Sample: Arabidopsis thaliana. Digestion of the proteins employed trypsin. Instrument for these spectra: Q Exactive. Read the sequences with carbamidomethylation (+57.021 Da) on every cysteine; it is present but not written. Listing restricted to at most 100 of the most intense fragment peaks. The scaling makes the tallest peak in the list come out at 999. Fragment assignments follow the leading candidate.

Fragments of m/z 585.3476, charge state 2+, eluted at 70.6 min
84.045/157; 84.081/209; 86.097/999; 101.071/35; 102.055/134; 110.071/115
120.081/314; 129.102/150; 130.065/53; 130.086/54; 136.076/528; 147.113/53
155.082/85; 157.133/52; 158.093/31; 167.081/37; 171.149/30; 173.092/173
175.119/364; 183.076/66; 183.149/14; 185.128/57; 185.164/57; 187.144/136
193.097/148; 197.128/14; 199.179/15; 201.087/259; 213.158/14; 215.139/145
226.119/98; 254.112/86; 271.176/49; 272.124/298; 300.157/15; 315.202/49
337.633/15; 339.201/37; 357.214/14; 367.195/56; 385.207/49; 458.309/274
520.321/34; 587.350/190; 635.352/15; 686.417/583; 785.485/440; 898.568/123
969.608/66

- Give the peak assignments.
  imm E-18 = 84.045, imm L/I = 86.097, a1 = 102.055, int(AL-28) = 157.133, y1-17 = 158.093, a2 = 173.092, y1 = 175.119, b2-18 = 183.076, int(AL) = 185.128, int(LV-28) = 185.164, b2 = 201.087, int(LV) = 213.158, b3-18 = 254.112, y2-17 = 271.176, b3 = 272.124, int(EGL) = 300.157, a4 = 357.214, b4-18 = 367.195, b4 = 385.207, y4 = 458.309, y5 = 587.350, y6 = 686.417, y7 = 785.485, y8 = 898.568, y9 = 969.608

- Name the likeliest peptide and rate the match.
  EAALVVEGLLR
Reliability: 99%